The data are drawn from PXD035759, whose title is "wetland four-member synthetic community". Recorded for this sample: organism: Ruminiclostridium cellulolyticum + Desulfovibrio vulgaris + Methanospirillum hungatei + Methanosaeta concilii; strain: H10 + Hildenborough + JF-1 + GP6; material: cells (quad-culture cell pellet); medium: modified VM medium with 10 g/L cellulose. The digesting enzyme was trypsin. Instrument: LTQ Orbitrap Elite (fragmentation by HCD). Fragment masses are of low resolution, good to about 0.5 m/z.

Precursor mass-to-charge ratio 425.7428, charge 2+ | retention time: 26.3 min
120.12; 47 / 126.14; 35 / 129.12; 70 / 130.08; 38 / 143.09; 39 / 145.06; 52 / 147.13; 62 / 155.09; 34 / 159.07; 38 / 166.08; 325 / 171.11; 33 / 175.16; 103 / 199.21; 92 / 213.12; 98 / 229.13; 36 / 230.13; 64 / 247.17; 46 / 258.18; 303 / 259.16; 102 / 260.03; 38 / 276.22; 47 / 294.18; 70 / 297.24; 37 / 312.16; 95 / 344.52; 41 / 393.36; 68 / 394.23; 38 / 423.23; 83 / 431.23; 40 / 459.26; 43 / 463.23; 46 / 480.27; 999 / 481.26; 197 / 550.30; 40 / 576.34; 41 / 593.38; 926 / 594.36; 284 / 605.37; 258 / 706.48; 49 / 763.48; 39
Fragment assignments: 120.12 imm(F); 145.06 b2+; 175.16 y1+; 230.13 a3+; 258.18 b3+; 276.22 y2+; 297.24 y5++; 423.23 y3+; 463.23 y4-NH3+; 480.27 y4+; 481.26 y4+ isotope; 576.34 y5-NH3+; 593.38 y5+; 594.36 y5+ isotope; 706.48 y6+; 763.48 y7+
Best candidate: SGIIGFTR
Confidence in the match: very high
Other candidates: none close
Formula: C38H63N11O11 | Monoisotopic mass: 849.4709 Da | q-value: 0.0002 | Source protein: Short-chain dehydrogenase/reductase SDR (Ccel_0911, B8I8P9) | Protein positions: 160-167 | Order taken from the database: none